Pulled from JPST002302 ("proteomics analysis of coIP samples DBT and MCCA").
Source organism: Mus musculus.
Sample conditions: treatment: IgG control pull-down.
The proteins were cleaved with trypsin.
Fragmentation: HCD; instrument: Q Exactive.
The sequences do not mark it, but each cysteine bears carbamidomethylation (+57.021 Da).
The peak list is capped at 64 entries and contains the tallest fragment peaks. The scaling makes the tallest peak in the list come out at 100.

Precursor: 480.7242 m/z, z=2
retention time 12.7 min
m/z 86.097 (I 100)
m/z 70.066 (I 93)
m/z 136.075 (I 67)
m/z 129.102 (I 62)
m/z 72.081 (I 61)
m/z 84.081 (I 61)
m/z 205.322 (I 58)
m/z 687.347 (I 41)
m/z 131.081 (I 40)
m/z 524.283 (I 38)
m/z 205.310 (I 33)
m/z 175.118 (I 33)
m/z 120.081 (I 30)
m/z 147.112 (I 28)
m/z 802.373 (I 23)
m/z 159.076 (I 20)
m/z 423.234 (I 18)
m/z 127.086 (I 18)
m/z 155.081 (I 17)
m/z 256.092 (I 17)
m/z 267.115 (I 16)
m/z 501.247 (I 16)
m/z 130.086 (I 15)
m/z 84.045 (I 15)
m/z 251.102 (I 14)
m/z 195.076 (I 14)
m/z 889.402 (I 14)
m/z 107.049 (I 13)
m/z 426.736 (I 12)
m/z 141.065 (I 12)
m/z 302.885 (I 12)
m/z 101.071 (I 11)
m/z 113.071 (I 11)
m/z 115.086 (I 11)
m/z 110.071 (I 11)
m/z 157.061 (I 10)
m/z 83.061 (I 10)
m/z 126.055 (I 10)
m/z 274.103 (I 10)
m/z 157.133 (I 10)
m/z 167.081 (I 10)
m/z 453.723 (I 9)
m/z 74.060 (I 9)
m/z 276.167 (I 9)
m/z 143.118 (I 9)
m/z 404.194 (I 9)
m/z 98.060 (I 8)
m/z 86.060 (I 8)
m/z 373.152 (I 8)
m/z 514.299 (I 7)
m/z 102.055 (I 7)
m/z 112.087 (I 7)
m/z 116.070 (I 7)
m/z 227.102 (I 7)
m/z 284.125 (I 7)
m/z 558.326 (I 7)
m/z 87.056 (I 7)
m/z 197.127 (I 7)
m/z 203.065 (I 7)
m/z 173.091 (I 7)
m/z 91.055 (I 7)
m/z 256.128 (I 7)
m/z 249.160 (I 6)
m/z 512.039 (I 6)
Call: ASDYTFTR (confident, 99%)
Modified residues: none | Share of listed intensity explained: 30% | Backbone bonds with an ion: 7 of 7 | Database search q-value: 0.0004 | Protein match: Anti-HIV fusion peptide monocolonal anitbody heavy chain vFP6.01 (A0A2S0DFG2) | Position in protein: 24-31
Marked peaks:
| m/z | ion |
|---|---|
| 175.118 | y1 |
| 276.167 | y2 |
| 423.234 | y3 |
| 524.283 | y4 |
| 687.347 | y5 |
| 802.373 | y6 |
| 889.402 | y7 |
| 159.076 | b2 |
| 274.103 | b3 |
| 141.065 | b2-H2O |
| 256.092 | b3-H2O |
| 131.081 | a2 |
| 74.060 | T immonium |
| 112.087 | R-NH3 immonium |
| 120.081 | F immonium |
| 136.075 | Y immonium |